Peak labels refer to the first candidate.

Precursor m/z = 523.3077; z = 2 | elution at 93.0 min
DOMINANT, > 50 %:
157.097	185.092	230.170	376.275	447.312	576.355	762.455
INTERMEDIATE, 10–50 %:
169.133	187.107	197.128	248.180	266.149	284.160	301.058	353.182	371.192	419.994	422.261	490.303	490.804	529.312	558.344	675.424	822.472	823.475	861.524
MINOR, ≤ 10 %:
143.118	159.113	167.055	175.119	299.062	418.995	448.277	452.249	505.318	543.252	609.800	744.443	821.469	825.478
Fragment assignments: 376.275 (y1); 447.312 (y2); 576.355 (y3); 675.424 (y4); 762.455 (y5); 861.524 (y6); 185.092 (b2); 284.160 (b3); 371.192 (b4); 558.344 (y3-H2O); 744.443 (y5-H2O); 422.261 (y6-H2O 2+); 266.149 (b3-H2O); 353.182 (b4-H2O); 452.249 (b5-H2O); 157.097 (a2); 159.113 (int. VS-CO); 169.133 (int. PV-CO); 187.107 (int. VS); 197.128 (int. PV); 230.170 (intact tag)
Top hit: SPVSVEAK(tmt) 0.99
Modifications: a TMT 6/10/11-plex tag on K8 | Mass error: -0.9 ppm | Bonds covered: 6 of 7 | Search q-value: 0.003 | From protein: Tenascin-X (TNXB, P22105) | Species: Homo sapiens | Measured neutral mass: 1044.601 Da | Stretches of unproven order: S1-P2

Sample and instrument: Derived from Homo sapiens. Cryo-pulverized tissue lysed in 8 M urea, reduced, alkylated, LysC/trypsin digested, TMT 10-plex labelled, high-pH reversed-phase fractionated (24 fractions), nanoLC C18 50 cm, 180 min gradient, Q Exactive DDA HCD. Sample conditions: material: lung tissue; clinical group: never-smoker lung adenocarcinoma without EGFR or ALK alteration; extract: tryptic peptides, high-pH reversed-phase fraction, global proteome; fraction: 17. Cleaved with trypsin. For these measurements the instrument was Q Exactive and fragmentation was done by HCD.